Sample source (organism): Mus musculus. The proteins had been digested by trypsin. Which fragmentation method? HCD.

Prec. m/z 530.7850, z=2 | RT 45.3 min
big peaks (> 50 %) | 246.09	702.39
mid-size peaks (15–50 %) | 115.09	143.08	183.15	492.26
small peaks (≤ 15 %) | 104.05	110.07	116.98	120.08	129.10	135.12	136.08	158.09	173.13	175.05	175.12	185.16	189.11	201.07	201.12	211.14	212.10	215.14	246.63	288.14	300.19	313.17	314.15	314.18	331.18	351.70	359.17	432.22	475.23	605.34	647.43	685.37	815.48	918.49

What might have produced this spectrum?
AACLPLPGYR
Conf.: very strong

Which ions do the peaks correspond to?
| m/z | ion |
|---|---|
| 115.09 | a2 |
| 136.08 | Imm-Y |
| 143.08 | b2 |
| 158.09 | y1-NH3 |
| 175.05 | int. AC |
| 175.12 | y1 |
| 183.15 | int. LP-CO |
| 211.14 | int. LP |
| 246.09 | b3 |
| 288.14 | int. ACL |
| 314.15 | int. CLP |
| 331.18 | a4 |
| 351.70 | y6²⁺ |
| 359.17 | b4 |
| 475.23 | y4-NH3 |
| 492.26 | y4 |
| 605.34 | y5 |
| 685.37 | y6-NH3 |
| 702.39 | y6 |
| 815.48 | y7 |
| 918.49 | y8 |